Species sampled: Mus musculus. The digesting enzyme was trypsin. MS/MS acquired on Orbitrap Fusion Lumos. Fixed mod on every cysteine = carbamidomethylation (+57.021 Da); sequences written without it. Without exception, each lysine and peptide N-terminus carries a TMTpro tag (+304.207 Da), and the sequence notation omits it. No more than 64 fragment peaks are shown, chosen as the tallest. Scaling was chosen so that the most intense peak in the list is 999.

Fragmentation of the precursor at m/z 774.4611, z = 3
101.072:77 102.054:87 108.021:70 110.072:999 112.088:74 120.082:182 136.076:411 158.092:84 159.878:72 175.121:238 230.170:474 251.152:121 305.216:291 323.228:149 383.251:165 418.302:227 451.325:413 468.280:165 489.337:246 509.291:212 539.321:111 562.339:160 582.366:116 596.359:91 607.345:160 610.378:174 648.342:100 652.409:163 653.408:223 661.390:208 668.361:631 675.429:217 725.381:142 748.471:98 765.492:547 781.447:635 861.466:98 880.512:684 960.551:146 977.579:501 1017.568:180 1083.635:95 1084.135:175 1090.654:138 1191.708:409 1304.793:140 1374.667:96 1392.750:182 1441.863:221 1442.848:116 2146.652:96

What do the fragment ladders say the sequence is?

In neutral form, the 3+ precursor at m/z 774.4611 has a mass of 2320.361 Da.

y series (read from the C-terminus; start 19.018, water plus a proton):
y1 175.121: +156.103 = R
y ion 765.492: +590.371 = a gap of unknown composition
y ion 977.579: +212.087 = a mass that would fit D + P
y ion 1090.654: +113.075 = L/I
y ion 1191.708: +101.054 = T
y ion 1304.793: +113.085 = L/I
MH+ minus the last y ion: 1016.58 = a gap of unknown composition

From a start of one proton (1.007), the b ions read from the N-terminal end:
b1 468.280: +467.273 = Y with the terminal +304.21
b2 539.321: +71.041 = A
b3 668.361: +129.040 = E
b4 781.447: +113.086 = L/I
b5 880.512: +99.065 = V
b6 1017.568: +137.056 = H

What the steps support is YAELVHLTL[212.087][590.371]R; they leave the rest open. Read L as L or I.

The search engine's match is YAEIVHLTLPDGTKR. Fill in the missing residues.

212.087: PD, 212.080 by calculation
590.371: GTK[+304.2071], 590.371 by calculation
Calculated mass 2320.340 Da; observed 2320.361 Da.

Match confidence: secure
Labelled peaks: Imm-E 102.054, Imm-H 110.072, Imm-R-NH3 112.088, Imm-Y 136.076, y(1)-NH3 158.092, y(1) 175.121, internal-HL 251.152, whole tag 305.216, y(4)++ 383.251, b(1) 468.280, b(6)++ 509.291, b(2) 539.321, y(8)++ 596.359, b(8)-H2O++ 607.345, b(3) 668.361, y(4)-NH3 748.471, y(4) 765.492, b(4) 781.447, b(5) 880.512, y(6)-NH3 960.551, y(6) 977.579, b(6) 1017.568, y(7) 1090.654, y(8) 1191.708, y(9) 1304.793, b(10) 1441.863